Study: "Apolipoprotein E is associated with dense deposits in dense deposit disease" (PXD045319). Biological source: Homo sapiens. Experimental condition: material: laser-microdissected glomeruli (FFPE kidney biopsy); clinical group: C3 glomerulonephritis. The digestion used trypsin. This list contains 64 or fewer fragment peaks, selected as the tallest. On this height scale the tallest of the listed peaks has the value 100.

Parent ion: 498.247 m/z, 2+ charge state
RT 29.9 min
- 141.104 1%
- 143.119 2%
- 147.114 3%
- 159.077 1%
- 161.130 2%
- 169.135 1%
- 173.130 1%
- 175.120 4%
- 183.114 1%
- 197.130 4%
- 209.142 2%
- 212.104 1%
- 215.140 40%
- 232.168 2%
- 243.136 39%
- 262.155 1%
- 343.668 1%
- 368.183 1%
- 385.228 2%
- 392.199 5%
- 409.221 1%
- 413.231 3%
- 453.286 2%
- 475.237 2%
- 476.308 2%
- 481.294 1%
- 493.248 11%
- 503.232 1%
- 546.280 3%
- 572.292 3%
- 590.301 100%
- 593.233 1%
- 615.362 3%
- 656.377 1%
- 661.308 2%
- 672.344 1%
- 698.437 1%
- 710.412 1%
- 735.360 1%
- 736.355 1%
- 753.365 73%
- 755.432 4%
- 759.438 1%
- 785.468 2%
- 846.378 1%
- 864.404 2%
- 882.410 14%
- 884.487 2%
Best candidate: LEYPTC(pam)AK, medium
Measured neutral mass: 994.479 Da
Ions assigned:
mz,ion
147.114,y1
215.140,a2
243.136,b2
368.183,y6-H2O^2
392.199,y3
475.237,y4-H2O
493.248,y4
572.292,y5-H2O
590.301,y5
735.360,y6-H2O
753.365,y6
864.404,y7-H2O
882.410,y7